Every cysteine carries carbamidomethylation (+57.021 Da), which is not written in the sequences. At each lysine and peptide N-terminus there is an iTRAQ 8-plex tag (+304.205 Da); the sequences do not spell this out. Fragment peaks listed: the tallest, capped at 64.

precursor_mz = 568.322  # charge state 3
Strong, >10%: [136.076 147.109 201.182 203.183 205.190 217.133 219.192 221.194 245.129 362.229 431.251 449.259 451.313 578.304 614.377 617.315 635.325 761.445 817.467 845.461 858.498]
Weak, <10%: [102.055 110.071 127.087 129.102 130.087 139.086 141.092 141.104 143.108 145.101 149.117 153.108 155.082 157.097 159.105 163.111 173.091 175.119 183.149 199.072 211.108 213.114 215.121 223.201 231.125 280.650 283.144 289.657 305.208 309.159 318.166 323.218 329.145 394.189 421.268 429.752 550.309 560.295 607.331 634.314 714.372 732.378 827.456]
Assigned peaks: 451.31 is y1; 614.38 is y2; 761.45 is y3; 858.50 is y4; 429.75 is y4(2+); 362.23 is b1; 449.26 is b2; 578.30 is b3; 635.33 is b4; 732.38 is b5; 845.46 is b6; 431.25 is b2-H2O; 560.30 is b3-H2O; 617.32 is b4-H2O; 714.37 is b5-H2O; 827.46 is b6-H2O; 421.27 is a2; 550.31 is a3; 607.33 is a4; 817.47 is a6; 127.09 is internal-GP-CO; 155.08 is internal-GP; 217.13 is internal-PF-CO; 245.13 is internal-PF; 102.06 is E immonium; 136.08 is Y immonium; 305.21 is cleaved tag
Leading candidate: GSEGPLPFYK
ID confidence: secure
Modified residues: only the fixed ones
Share of listed intensity explained: 67%
Measured neutral mass: 1701.944 Da
Stretches of unproven order: none

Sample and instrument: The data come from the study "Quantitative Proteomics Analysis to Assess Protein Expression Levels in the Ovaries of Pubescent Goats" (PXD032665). The sample was taken from Capra hircus. Experimental condition: strain: Anhui white goat; material: ovary; itraq mix: prepubertal and pubertal ovaries. Protease used: trypsin. The mass spectrometer used for acquisition was Q Exactive HF.